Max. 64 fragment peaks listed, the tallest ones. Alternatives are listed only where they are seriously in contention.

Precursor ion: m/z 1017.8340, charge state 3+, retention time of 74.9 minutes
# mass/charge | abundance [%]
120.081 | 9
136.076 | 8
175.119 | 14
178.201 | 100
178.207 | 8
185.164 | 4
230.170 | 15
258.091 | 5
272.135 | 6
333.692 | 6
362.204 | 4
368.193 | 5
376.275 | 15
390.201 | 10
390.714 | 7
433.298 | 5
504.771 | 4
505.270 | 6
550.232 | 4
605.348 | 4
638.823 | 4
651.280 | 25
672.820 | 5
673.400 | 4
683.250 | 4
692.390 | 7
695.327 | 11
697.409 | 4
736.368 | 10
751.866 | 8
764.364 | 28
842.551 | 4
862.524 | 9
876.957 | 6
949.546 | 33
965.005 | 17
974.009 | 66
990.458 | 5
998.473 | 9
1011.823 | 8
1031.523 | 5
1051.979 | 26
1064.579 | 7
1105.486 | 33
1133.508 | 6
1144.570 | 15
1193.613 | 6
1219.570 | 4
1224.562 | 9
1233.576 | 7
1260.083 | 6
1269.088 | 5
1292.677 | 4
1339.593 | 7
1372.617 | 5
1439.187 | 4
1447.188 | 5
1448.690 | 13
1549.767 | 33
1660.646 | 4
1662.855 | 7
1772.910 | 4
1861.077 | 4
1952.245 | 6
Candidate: (+229.16)-C(+57.02)C(+57.02)TLPEDQRLPC(+57.02)VEDYLSAILNR (99%)
Modifications: a TMT 6/10/11-plex tag on the N-terminus, carbamidomethylation on C1, carbamidomethylation on C2 and carbamidomethylation on C12
Formula: C126[13C]4H212N35[15N]O42S3
Mass error: -0.8 ppm
Explained intensity: 63%
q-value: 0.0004
Taxon: Mus musculus
Measured neutral mass: 3050.480 Da
Peak assignments:
  175.119 y1
  673.400 y6
  949.546 y8
  1064.579 y9
  1193.613 y10
  1292.677 y11
  1549.767 y13
  1662.855 y14
  974.009 y16(2+)
  1031.523 y17(2+)
  1144.570 y19(2+)
  390.201 b1
  550.232 b2
  651.280 b3
  764.364 b4
  990.458 b6
  1105.486 b7
  695.327 b9(2+)
  751.866 b10(2+)
  1051.979 b15(2+)
  1133.508 b16(2+)
  1233.576 b18(2+)
  1269.088 b19(2+)
  1439.187 b22(2+)
  272.135 y2-17
  965.005 y16-18(2+)
  1372.617 b9-17
  1224.562 b18-18(2+)
  1260.083 b19-18(2+)
  362.204 a1
  736.368 a4
  1011.823 precursor-18(3+)
  258.091 PC(+57.02) internal
  136.076 Y immonium
  230.170 cleaved tag

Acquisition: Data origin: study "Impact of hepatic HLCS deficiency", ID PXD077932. In terms of species, the sample is from Mus musculus. The proteins were cleaved with trypsin. Instrument: Orbitrap Fusion Lumos; fragmentation: HCD.